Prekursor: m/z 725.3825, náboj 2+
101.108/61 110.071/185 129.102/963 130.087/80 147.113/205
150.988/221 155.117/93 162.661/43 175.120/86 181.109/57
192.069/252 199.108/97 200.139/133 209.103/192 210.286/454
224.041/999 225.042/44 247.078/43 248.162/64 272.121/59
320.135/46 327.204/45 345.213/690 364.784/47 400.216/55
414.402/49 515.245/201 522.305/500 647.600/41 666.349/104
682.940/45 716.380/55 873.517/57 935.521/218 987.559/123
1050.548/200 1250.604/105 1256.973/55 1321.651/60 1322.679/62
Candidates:
#1 KAAEN[+0.9840]GVLYGTPTK - near certain
Mods: deamidation on N5 | Chemical formula: C64H104N16O22 | Calculated mass: 1448.7511 Da | Intensity explained: 44% | Backbone bonds with an ion: 8 of 13 | Source protein: Glutamate-1-semialdehyde 2,1-aminomutase 2 (gsaB, P71084) | Observed mass: 1448.750 Da
Assignments: a1 at 101.108, y1-H2O at 129.102, y1-NH3 at 130.087, y1 at 147.113, b2 at 200.139, y2 at 248.162, y3-H2O at 327.204, y3 at 345.213, b4 at 400.216, b5 at 515.245, y6 at 666.349, prec-H2O^2 at 716.380, y9 at 935.521, y10 at 1050.548, y13 at 1321.651

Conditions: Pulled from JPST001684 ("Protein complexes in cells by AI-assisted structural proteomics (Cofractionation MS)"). The origin of the sample is Bacillus subtilis subsp. subtilis str. 168. Recorded for this sample: strain: 168. Protease used: trypsin. Source instrument: Q Exactive.